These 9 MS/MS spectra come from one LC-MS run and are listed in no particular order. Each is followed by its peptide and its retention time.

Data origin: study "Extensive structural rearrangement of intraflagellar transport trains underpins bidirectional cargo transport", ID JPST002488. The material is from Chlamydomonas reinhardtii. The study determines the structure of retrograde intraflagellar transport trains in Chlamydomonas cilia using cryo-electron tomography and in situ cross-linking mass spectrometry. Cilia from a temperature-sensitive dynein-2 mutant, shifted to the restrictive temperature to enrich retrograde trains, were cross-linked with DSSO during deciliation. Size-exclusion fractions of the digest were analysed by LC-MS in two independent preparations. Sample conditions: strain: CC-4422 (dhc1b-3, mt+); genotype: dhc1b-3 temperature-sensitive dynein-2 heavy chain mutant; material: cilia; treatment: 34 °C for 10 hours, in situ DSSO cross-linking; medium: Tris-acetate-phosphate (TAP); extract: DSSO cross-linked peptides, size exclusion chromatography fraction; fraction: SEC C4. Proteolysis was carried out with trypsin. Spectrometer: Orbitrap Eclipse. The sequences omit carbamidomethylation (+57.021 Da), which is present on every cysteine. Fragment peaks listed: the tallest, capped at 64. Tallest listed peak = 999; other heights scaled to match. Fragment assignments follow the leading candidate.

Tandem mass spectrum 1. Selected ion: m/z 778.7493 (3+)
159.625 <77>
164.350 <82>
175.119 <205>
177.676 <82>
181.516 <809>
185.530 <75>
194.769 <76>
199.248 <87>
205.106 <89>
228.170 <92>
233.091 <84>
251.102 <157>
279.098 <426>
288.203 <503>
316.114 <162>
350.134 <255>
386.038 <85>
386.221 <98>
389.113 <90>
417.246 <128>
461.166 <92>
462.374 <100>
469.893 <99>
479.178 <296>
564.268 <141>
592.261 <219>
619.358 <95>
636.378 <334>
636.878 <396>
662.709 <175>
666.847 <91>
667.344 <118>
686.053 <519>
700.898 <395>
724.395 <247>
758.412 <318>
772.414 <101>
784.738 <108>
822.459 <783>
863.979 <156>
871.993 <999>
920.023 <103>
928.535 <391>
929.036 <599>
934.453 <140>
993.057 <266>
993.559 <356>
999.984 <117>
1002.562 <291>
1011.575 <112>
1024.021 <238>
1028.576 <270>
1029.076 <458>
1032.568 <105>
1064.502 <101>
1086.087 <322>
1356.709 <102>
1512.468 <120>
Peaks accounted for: y1 +R (175.119), y2 +I (288.203), y3 +E (417.246), y8 (1002.562), y10++ +LR (636.378), y11++ +E (700.898), y12++ +D (758.412), y13++ +K (822.459), y14++ +V (871.993), y15++ +L (928.535), y16++ +E (993.057), y17++ +A (1028.576), y17+++ (686.053), y18++ +D (1086.087), y18+++ (724.395), b2 +YD (279.098), b3 +A (350.134), b4 +E (479.178), b5 +L (592.261), b8 +VKD (934.453), b11++ +ELR (666.847), b17++ (1024.021), y15-NH3++ (920.023), b4-H2O (461.166), a2 (251.102), a5 (564.268), internal VK (228.170), internal DAE (316.114), y10++ isotope (636.878), b11++ isotope (667.344), y15++ isotope (929.036), y16++ isotope (993.559), y17++ isotope (1029.076)
Sequence: YDAELVKDELRPIVFEEIR [99%]
Elution time: 63.2 minutes

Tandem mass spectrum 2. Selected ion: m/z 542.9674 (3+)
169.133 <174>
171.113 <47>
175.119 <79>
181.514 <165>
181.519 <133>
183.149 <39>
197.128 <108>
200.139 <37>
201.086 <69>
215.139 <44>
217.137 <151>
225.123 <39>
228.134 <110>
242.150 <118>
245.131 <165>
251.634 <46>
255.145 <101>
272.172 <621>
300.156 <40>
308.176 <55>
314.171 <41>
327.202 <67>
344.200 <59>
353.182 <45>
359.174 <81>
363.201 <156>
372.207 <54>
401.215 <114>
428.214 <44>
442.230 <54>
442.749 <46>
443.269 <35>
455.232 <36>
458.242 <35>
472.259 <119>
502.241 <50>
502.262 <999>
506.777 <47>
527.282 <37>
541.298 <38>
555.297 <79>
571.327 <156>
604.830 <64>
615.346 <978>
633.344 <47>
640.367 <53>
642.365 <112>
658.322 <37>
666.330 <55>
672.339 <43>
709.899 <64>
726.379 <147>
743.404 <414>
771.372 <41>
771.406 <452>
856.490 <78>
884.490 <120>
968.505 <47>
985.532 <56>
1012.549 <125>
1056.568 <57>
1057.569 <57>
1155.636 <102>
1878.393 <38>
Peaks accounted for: y1 +R (175.119), y2 +P (272.172), y3 +E (401.215), y4 +T (502.262), y4++ (251.634), y5 +I (615.346), y5++ (308.176), y6 +Q (743.404), y6++ (372.207), y7 +L (856.490), y8 +E (985.532), y9 +A (1056.568), y10 +V (1155.636), b2 +LM (245.131), b3 +V (344.200), b4 +Q (472.259), b5 +V (571.327), b6 +A (642.365), b7 +E (771.406), b8 +L (884.490), b9 +Q (1012.549), y2-NH3 (255.145), y6-NH3 (726.379), y6-H2O++ (363.201), y8-NH3 (968.505), y11-H2O++ (633.344), b4-NH3 (455.232), a2 (217.137), internal VA (171.113), internal IT-H2O (197.128), internal VQ-CO (200.139), internal AE (201.086), internal IT (215.139), internal VQ (228.134), internal LQ (242.150), internal VAE (300.156), internal AEL (314.171), internal VQV (327.202), internal MVQ (359.174), internal QVAE (428.214), internal AELQ (442.230), internal MVQV (458.242), y9 isotope (1057.569)
Sequence: LMVQVAELQITEPR [99%]
Elution time: 60.6 minutes

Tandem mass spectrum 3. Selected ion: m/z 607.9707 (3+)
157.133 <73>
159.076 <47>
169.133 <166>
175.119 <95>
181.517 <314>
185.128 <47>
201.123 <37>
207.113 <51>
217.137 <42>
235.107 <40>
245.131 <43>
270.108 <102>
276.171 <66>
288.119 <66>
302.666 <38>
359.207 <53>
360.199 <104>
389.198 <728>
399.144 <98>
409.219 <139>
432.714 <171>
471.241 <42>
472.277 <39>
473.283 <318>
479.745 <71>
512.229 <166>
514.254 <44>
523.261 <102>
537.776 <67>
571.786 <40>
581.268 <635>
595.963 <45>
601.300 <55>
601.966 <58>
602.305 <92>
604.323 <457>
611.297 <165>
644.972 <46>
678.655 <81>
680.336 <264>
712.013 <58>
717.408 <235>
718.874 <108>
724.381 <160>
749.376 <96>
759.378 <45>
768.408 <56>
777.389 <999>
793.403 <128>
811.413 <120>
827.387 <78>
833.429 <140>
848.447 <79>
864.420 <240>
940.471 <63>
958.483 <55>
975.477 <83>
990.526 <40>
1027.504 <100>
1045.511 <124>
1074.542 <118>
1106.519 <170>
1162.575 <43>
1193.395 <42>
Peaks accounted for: y1 +R (175.119), y3 +SF (409.219), y5 +GD (581.268), y6 +V (680.336), y7 +P (777.389), y7++ (389.198), y8 +S (864.420), y8++ (432.714), b3 +NM[Oxidation]H (399.144), b4 +I (512.229), b5 +V (611.297), b6 +L (724.381), b7 +S (811.413), b8 +F (958.483), b8++ (479.745), b9 +S (1045.511), b9++ (523.261), b10++ +P (571.786), y7-H2O (759.378), b7-H2O (793.403), b8-H2O (940.471), b9-H2O (1027.504), b9-H2O++ (514.254), parent-H2O+++ (601.966), internal LS (201.123), internal SF-CO (207.113), internal SF (235.107), parent-H2O+++ isotope (602.305)
Sequence: NM[Oxidation]HIVLSFSPVGDSFR [99%]
Elution time: 52.4 minutes

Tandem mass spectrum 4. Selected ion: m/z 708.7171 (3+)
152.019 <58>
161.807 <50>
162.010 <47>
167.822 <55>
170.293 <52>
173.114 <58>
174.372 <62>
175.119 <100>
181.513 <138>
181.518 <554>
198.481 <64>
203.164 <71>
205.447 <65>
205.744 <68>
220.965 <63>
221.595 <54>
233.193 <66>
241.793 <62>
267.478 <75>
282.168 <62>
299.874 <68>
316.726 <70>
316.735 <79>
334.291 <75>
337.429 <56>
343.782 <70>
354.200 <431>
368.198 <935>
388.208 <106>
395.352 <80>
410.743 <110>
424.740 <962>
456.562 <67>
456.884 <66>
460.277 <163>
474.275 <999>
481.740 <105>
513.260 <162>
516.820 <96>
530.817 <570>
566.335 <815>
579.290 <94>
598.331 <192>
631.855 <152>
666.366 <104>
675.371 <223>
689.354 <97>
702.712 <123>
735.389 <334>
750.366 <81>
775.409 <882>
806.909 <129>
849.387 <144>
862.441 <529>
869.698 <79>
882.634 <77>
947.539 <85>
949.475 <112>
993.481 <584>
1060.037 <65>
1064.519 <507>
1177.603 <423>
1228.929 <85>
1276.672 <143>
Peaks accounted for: y1 +R (175.119), y5 (579.290), y7 +PV (775.409), y7++ (388.208), y8 +S (862.441), y9 +M (993.481), y10 +A (1064.519), y11 +L (1177.603), y12 +V (1276.672), b5 (598.331), b6 +H (735.389), b6++ (368.198), b7++ +L (424.740), b8 +V (947.539), b8++ (474.275), b9++ +L (530.817), b10++ +A (566.335), b11++ +M (631.855), b12++ +S (675.371), b12-H2O++ (666.366), parent-H2O+++ (702.712)
Sequence: VRDNLHLVLAMSPVGEAFR [99%]
Elution time: 59.4 minutes

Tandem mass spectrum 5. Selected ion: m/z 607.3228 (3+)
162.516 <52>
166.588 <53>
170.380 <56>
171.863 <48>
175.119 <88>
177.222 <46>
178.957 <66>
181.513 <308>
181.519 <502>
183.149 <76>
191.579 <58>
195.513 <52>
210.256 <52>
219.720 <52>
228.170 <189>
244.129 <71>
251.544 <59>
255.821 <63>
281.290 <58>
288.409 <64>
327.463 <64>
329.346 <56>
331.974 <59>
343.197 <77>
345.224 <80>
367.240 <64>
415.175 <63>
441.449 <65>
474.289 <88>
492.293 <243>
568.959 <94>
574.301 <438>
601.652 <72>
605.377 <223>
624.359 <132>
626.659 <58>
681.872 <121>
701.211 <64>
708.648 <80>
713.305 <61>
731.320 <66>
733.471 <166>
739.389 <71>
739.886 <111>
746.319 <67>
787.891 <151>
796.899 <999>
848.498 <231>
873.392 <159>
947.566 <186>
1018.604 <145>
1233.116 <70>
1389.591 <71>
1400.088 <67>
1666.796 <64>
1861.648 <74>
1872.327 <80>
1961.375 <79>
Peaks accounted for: y1 +R (175.119), y3 +GI (345.224), y4 +F (492.293), y5 +L (605.377), y6 +K (733.471), y6++ (367.240), y7 +D (848.498), y8 +V (947.566), y8++ (474.289), y9 +A (1018.604), y12++ +GTA (624.359), y13++ +D (681.872), y14++ +D (739.389), y15++ +D (796.899), y16+++ +K (574.301), b2 +VK (228.170), b3 +D (343.197), b7 (731.320), b9 +AA (873.392), y15-H2O++ (787.891), b7-H2O (713.305), parent-NH3+++ (601.652), internal KD (244.129), y14++ isotope (739.886)
Sequence: VKDDDGTAAVDKLFGIR [99%]
Elution time: 48.7 minutes

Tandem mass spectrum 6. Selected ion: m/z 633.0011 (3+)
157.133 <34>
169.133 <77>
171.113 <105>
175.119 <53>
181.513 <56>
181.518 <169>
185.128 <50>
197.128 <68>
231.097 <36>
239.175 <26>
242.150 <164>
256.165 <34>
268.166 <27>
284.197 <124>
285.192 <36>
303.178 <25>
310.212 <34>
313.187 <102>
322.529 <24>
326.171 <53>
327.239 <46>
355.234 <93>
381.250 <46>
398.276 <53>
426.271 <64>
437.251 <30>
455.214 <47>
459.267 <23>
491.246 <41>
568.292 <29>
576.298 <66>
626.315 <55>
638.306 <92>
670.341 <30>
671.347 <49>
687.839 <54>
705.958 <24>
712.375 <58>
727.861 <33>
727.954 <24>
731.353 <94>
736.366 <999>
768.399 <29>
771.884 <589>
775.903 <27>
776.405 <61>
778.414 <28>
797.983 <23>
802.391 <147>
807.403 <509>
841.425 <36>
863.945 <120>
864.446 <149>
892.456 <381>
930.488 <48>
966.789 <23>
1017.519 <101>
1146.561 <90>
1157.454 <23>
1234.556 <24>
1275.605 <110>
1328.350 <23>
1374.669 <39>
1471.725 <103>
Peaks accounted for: y1 +R (175.119), y3 +VY (437.251), y4 +M (568.292), y5 +Y (731.353), y6 +A (802.391), y7 +K (930.488), y8 +S (1017.519), y9 +E (1146.561), y10 +E (1275.605), y10++ (638.306), y11 +V (1374.669), y11++ (687.839), y12 +P (1471.725), y12++ (736.366), y13++ +A (771.884), y14++ +A (807.403), y15++ +L (863.945), y15+++ (576.298), y16++ +G (892.456), b2 +LG (171.113), b3 +L (284.197), b4 +A (355.234), b5 +A (426.271), a4 (327.239), a5 (398.276), internal LA-CO (157.133), internal PV-CO (169.133), internal LA (185.128), internal PV (197.128), internal GLA (242.150), internal LAA (256.165), internal APV (268.166), internal GLAA (313.187), internal PVE (326.171), internal PVEE (455.214), internal PVEESK (670.341), y15++ isotope (864.446)
Sequence: LGLAAPVEESKAYMVYR [99%]
Elution time: 47.6 minutes

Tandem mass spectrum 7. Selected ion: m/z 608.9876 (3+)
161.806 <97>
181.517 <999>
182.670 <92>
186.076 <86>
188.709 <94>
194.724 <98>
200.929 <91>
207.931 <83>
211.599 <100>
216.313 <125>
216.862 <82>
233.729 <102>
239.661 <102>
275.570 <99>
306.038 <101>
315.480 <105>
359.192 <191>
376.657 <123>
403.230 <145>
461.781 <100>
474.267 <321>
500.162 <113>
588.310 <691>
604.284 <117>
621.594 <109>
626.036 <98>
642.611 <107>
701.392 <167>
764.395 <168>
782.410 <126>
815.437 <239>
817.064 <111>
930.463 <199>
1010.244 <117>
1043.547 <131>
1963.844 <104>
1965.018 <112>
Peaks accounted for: y3 +LDR (403.230), y4 +A (474.267), y5 +N (588.310), y6 +L (701.392), y7 +N (815.437), y8 +D (930.463), y9 +I (1043.547), b4 (359.192), b7 +YFL (782.410), b7-H2O (764.395)
Sequence: GSLTYFLIDNLNALDR [99%]
Elution time: 86.8 minutes

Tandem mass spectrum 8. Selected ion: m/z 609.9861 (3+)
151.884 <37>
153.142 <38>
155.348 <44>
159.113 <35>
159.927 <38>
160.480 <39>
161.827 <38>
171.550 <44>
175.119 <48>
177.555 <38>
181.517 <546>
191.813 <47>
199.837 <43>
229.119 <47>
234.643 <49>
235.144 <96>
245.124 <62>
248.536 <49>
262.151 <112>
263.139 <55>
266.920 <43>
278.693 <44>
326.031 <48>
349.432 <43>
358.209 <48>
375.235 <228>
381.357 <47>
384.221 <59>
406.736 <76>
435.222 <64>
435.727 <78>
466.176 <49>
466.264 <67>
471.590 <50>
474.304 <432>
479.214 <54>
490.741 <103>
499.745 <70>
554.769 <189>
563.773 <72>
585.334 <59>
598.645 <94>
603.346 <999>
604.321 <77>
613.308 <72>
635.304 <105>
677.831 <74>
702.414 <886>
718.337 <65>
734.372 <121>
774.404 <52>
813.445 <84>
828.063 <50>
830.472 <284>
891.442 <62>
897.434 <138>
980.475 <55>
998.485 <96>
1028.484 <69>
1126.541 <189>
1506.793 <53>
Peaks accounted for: y1 +R (175.119), y2 +S (262.151), y3 +L (375.235), y4 +V (474.304), y5 +E (603.346), y6 +V (702.414), y7 +Q (830.472), y8++ +T (466.264), b2 +VY (263.139), b6 (734.372), b7 +Y (897.434), b8 +T (998.485), b8++ (499.745), b9 +Q (1126.541), b9++ (563.773), b10++ +V (613.308), b11++ +E (677.831), y3-NH3 (358.209), y5-H2O (585.334), y7-NH3 (813.445), y7-H2O++ (406.736), y13-H2O++ (774.404), b8-H2O (980.475), b8-H2O++ (490.741), b9-H2O++ (554.769), a2 (235.144), internal LD (229.119)
Sequence: VYKLDDYTQVEVLSR [99%]
Elution time: 47.9 minutes

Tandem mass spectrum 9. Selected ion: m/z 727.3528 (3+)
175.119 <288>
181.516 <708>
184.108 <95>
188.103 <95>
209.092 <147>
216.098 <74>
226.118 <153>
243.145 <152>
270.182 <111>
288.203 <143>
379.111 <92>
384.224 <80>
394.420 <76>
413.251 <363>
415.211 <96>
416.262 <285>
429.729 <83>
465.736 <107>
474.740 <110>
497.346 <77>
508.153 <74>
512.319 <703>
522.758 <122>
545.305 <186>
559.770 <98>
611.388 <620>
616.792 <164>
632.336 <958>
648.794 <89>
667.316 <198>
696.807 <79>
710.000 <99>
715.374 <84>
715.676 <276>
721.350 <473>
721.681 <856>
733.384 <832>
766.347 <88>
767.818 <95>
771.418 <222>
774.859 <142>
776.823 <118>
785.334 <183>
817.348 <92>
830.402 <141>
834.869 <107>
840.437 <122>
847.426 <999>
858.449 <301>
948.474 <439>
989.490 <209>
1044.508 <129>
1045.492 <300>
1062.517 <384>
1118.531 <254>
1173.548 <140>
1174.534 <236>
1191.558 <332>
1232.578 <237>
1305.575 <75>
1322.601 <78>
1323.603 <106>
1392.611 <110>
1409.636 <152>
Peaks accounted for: y1 +R (175.119), y2 +I (288.203), y3 +Q (416.262), y4 +E (545.305), y5 +S (632.336), y6 +T (733.384), y7 +N (847.426), y8 +T (948.474), y8++ (474.740), y9 +N (1062.517), y10 +E (1191.558), y11 +M (1322.601), y12 +S (1409.636), y13++ +C (785.334), y14++ +V (834.869), b2 +NK (243.145), b4 +GL (413.251), b5 +V (512.319), b6 +V (611.388), b7 +C (771.418), b8 +S (858.449), b8++ (429.729), b9 +M (989.490), b10 +E (1118.531), b10++ (559.770), b11 +N (1232.578), b11++ (616.792), b12++ +T (667.316), b14++ +NT (774.859), y6-H2O (715.374), y7-NH3 (830.402), y7-H2O++ (415.211), y8-H2O++ (465.736), y9-H2O (1044.508), y9-NH3 (1045.492), y9-H2O++ (522.758), y10-H2O (1173.548), y10-NH3 (1174.534), y11-NH3 (1305.575), y12-NH3 (1392.611), y12-NH3++ (696.807), y13-NH3++ (776.823), b2-NH3 (226.118), b8-H2O (840.437), b14-NH3++ (766.347), parent-H2O+++ (721.350), parent-NH3+++ (721.681), internal NT-CO (188.103), internal NT (216.098), internal GLV (270.182), internal CSM (379.111), internal CSME (508.153), y11 isotope (1323.603)
Sequence: NKGLVVCSMENTNTSEQIR [99%]
Elution time: 28.5 minutes